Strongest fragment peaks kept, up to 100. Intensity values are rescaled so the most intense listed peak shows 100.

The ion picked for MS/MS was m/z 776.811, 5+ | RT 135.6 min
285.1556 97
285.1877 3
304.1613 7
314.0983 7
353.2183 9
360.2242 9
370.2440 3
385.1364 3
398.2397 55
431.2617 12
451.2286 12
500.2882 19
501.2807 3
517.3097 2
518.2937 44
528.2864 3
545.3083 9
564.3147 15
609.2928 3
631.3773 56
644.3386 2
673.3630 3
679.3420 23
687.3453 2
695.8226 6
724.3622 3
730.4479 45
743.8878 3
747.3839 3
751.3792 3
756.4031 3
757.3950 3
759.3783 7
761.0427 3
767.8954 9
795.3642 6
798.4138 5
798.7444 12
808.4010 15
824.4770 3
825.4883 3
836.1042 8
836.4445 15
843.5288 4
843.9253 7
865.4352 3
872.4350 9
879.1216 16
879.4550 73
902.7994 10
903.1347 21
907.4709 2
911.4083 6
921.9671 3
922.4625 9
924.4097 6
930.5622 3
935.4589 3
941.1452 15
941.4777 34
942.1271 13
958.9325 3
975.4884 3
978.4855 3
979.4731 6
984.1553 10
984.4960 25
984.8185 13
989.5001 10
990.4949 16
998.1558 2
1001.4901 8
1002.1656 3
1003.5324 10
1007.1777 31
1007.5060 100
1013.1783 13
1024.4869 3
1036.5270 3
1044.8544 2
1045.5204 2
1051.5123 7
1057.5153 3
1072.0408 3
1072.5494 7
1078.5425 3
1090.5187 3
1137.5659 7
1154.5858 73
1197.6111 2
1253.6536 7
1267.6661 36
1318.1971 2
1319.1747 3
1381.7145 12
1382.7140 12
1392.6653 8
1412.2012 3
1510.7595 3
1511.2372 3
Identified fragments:
360.2242	y3 +VNK
431.2617	y4 +A
518.2937	y5 +S
631.3773	y6 +L
730.4479	y7 +V
843.5288	y8 +L
930.5622	y9 +S
1197.6111	y23²⁺
798.7444	y23³⁺
836.4445	y24³⁺ +L
285.1877	b3 +KGV
1003.5324	b9
687.3453	b13²⁺
743.8878	b14²⁺ +L
808.4010	b15²⁺ +E
843.9253	b16²⁺ +A
872.4350	b17²⁺ +G
921.9671	b18²⁺ +V
1036.5270	b20²⁺ +QT
1072.0408	b21²⁺ +A
798.4138	b23³⁺ +HI
1253.6536	b24²⁺ +L
836.1042	b24³⁺
1318.1971	b25²⁺ +E
879.1216	b25³⁺
902.7994	b26³⁺ +A
941.1452	b27³⁺ +D
984.1553	b28³⁺ +E
1013.1783	b29³⁺ +S
500.2882	y5-H2O
679.3420	y13-NH3²⁺
1381.7145	y27-H2O²⁺
285.1556	int. GVQ
903.1347	b26³⁺ iso1
941.4777	b27³⁺ iso1
984.4960	b28³⁺ iso1
1072.5494	b21²⁺ iso1
Top hit: KGVSSFFLHPGESLEAGVQTAHILEADESLVLSAVNK
Chance of being right: 0.98
Mods: none
Calculated mass: 3879.0054 Da
Share of listed intensity explained: 47%
Backbone bonds with an ion: 22 of 36
Protein: Major vault protein (NEMVEDRAFT_v1g238247, A7RH80)
Protein positions: 315-351
Species: Nematostella vectensis
Order not shown by the fragments: K1-V3, S4-H9, P10-S13, Q19-T20, H22-I23, V35-K37

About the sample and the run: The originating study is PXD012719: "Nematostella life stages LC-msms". The sample material stems from Nematostella vectensis. Cleavage enzyme: trypsin. Tandem mass spectra were obtained on Q Exactive by means of HCD fragmentation.